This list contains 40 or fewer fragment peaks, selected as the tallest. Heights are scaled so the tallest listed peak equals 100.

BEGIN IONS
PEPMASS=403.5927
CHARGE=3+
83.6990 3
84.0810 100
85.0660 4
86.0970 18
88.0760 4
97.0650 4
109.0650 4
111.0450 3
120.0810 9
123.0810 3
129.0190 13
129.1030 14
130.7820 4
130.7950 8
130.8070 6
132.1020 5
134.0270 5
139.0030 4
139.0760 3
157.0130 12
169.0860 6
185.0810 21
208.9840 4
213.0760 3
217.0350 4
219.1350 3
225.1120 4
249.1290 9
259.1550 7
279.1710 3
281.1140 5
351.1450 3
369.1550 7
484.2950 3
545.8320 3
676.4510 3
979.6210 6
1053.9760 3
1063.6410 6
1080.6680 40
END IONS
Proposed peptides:
1. KTFRIKRFL - 0.99
Modifications: none | Calculated monoisotopic mass: 1207.7553 Da | Precursor mass error: +0.8 ppm | Backbone bonds with an ion: 5 of 8 | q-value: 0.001 | Source protein: Large ribosomal subunit protein eL39 (RPL39, P62891) | Protein positions: 5-13 | Protein's organism: Homo sapiens | Residues whose order the peaks leave open: F3-R4, I5-R7
Fragment ions:
132.1020,y1
279.1710,y2
676.4510,y5
979.6210,y7
1080.6680,y8
1063.6410,y8-NH3
84.0810,immonium K-NH3
86.0970,immonium L/I
120.0810,immonium F

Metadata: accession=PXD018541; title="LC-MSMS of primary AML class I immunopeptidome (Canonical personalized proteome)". The sample comes from Homo sapiens. The sample: material: leukemic blasts; clinical group: acute myeloid leukemia; extract: MHC class I peptides. A protease was not used on the sample before the peptides were measured. Data were collected on Q Exactive HF.